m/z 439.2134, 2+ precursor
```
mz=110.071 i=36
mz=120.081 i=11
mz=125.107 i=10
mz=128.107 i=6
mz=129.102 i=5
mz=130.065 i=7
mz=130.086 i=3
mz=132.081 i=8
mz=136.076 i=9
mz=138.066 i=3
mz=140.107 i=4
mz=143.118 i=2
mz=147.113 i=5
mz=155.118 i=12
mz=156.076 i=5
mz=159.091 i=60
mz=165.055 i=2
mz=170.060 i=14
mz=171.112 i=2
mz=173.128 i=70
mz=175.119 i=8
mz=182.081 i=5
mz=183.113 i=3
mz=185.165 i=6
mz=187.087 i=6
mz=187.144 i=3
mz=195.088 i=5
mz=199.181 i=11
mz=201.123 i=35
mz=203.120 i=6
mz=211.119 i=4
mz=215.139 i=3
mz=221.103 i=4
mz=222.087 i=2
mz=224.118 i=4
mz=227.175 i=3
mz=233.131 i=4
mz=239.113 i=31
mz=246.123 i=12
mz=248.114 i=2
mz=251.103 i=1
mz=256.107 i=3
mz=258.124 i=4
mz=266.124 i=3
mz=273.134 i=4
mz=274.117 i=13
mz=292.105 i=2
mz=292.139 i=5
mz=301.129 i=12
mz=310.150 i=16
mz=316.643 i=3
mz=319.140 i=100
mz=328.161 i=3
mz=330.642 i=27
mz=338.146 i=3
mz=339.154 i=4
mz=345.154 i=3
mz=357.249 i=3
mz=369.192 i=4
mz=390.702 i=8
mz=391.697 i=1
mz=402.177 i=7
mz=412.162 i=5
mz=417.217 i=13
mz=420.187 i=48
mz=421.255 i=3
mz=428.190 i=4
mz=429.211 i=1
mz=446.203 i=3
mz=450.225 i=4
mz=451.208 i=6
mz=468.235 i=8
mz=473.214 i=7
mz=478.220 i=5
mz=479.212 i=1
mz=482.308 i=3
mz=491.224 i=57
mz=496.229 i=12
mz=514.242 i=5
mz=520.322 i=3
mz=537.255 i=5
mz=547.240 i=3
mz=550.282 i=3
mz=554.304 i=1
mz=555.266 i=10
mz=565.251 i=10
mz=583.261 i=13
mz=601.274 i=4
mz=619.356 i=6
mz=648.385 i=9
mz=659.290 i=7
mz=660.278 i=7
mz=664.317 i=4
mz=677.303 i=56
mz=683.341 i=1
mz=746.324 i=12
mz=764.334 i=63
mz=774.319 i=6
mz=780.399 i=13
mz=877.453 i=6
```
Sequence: LSWATHY - 0.99
Modified residues: none | Elemental formula: C42H56N10O11 | Calculated monoisotopic mass: 876.4130 Da | Error: -0.9 ppm | Bond coverage: 6 of 6 | Taxon: Homo sapiens
Annotation: {"110.07": "imm H", "136.08": "imm Y", "159.09": "imm W", "173.13": "a2", "182.08": "y1", "183.11": "b2-18", "201.12": "b2", "211.12": "internal TH-28", "221.10": "internal TH-18", "239.11": "internal TH", "246.12": "internal SW-28", "256.11": "internal SW-18", "258.12": "internal WA", "274.12": "internal SW", "292.14": "internal ATH-18", "301.13": "y2-18", "310.15": "internal ATH", "319.14": "y2", "339.15": "y5^2+", "345.15": "internal SWA", "369.19": "b3-18", "402.18": "y3-18", "420.19": "y3", "446.20": "internal SWAT", "473.21": "y4-18", "491.22": "y4", "496.23": "internal WATH", "659.29": "y5-18", "677.30": "y5", "746.32": "y6-18", "764.33": "y6"}

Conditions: Sample species: Homo sapiens. The experiment used HCD for fragmentation.